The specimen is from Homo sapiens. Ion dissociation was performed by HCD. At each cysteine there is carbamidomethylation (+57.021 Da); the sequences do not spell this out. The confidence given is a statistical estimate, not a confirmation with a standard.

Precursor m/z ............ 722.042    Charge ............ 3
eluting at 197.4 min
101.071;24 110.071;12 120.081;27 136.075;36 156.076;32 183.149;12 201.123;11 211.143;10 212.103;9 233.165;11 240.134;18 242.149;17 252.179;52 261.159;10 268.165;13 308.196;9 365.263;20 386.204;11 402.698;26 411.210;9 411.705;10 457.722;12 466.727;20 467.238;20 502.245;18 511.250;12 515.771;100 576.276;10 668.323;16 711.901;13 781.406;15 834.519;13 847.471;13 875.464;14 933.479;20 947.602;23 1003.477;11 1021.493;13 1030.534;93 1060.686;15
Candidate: QYASLTGTQALPPLFSLGYH
How sure: highly likely, 90%
Runners-up: -
Mods: none | Monoisotopic mass: 2163.1001 Da | Bonds covered: 5 of 19 | Protein's organism: Homo sapiens | Measured neutral mass: 2163.104 Da
Peaks accounted for: a(1) 101.071 | imm H 110.071 | imm F 120.081 | imm Y 136.075 | y(1) 156.076 | int(LP-28) 183.149 | int(SL) 201.123 | int(LP) 211.143 | int(LF-28) 233.165 | int(LF) 261.159 | int(LPP) 308.196 | y(9)^2 515.771 | y(5) 576.276 | y(8) 933.479 | b(10)-18 1003.477 | b(10) 1021.493 | y(9) 1030.534